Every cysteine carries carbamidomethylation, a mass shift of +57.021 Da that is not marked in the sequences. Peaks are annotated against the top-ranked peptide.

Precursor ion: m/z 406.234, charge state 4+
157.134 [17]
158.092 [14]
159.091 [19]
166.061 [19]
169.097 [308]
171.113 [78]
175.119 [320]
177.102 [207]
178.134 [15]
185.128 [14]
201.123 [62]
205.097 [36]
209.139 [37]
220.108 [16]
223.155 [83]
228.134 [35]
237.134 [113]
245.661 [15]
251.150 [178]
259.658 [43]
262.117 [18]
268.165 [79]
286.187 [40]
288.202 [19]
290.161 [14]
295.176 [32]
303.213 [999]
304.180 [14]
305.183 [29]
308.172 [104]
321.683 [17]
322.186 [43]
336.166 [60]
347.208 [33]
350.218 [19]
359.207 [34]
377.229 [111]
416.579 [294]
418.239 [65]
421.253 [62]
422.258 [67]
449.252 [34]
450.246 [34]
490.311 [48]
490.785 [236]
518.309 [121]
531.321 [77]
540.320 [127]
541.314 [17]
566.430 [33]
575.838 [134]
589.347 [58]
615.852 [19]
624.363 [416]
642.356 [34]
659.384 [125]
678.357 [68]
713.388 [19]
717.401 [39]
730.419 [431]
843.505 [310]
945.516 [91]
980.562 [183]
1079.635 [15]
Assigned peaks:
ion	m/z
y1	175.119
y2	303.213
y3	418.239
y4	531.321
y5	659.384
y6	730.419
y7	843.505
y7^2+	422.258
y8	980.562
y8^2+	490.785
y9	1079.635
y9^2+	540.320
y10^2+	575.838
y11^2+	624.363
y11^3+	416.579
b2	171.113
b3	228.134
b7	642.356
y1-NH3	158.092
y2-NH3	286.187
y5-NH3^2+	321.683
y6-NH3	713.388
y11-NH3^2+	615.852
y13-H2O^2+	717.401
internal LA-CO	157.134
internal PA	169.097
internal GF-CO	177.102
internal LA	185.128
internal GF	205.097
internal VH-CO	209.139
internal HL-CO	223.155
internal VH	237.134
internal HL	251.150
internal GGF	262.117
internal PAV	268.165
internal AVH	308.172
internal HLA	322.186
internal VHL	350.218
internal AVHL	421.253
internal HLAQ	450.246
internal PAVHL	518.309
internal PAVHLA	589.347
Potential peptides:
1) IGGFPAVHLAQLDKR (almost certain, 99%)
Modifications: none; Elemental formula: C74H120N22O19; Monoisotopic mass: 1620.9100 Da; Bonds covered: 13 of 14; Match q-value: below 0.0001; Source protein: THUMP domain-containing protein (SPOA0322, Q5LKQ9); Position in protein: 66-80; Species: Ruegeria pomeroyi; Observed mass: 1620.907 Da

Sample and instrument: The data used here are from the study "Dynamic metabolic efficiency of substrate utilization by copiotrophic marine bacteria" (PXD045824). The study's record names Alteromonas macleodii and Ruegeria pomeroyi DSS-3. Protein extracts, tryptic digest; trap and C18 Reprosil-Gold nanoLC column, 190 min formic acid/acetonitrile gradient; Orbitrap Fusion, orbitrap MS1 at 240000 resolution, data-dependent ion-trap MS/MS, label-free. Peptides were produced with trypsin as the protease. The instrument used was Orbitrap Fusion.